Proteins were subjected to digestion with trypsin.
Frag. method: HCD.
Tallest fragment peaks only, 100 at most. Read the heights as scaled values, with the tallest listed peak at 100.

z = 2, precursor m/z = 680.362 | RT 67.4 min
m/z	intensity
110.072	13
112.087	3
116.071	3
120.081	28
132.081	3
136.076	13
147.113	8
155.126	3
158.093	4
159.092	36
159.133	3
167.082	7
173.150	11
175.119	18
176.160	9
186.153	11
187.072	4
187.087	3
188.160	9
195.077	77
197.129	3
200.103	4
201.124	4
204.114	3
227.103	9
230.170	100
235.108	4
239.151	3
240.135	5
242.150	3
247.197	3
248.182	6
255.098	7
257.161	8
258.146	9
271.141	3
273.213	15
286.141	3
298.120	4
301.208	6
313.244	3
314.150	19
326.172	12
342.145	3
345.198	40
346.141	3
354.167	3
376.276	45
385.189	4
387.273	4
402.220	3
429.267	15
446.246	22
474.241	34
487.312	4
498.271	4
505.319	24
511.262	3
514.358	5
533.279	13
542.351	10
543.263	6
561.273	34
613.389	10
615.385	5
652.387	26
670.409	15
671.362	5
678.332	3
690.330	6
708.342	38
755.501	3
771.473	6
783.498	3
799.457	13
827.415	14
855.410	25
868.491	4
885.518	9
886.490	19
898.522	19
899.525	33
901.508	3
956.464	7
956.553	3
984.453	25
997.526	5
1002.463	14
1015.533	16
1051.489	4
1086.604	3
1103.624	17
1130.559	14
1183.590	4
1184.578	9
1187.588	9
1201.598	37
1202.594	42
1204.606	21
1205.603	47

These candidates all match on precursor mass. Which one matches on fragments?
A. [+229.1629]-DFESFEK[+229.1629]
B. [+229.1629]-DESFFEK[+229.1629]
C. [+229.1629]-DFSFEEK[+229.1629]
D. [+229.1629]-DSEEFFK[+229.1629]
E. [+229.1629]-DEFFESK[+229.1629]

Chosen: B ([+229.1629]-DESFFEK[+229.1629]). Looking at matched b and y ions, we get 8 for A, 12 for B, 6 for C, 7 for D and 6 for E.

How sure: very high, 99%
Identified fragments:
120.081  imm(F)
230.170  intact tag
345.198  b1
376.276  y1
446.246  a2
474.241  b2
487.312  y2-H2O
505.319  y2
533.279  a3
543.263  b3-H2O
561.273  b3
652.387  y3
671.362  precursor-H2O++
690.330  b4-H2O
708.342  b4
799.457  y4
827.415  a5
855.410  b5
886.490  y5
956.464  a6
984.453  b6
997.526  y6-H2O
1015.533  y6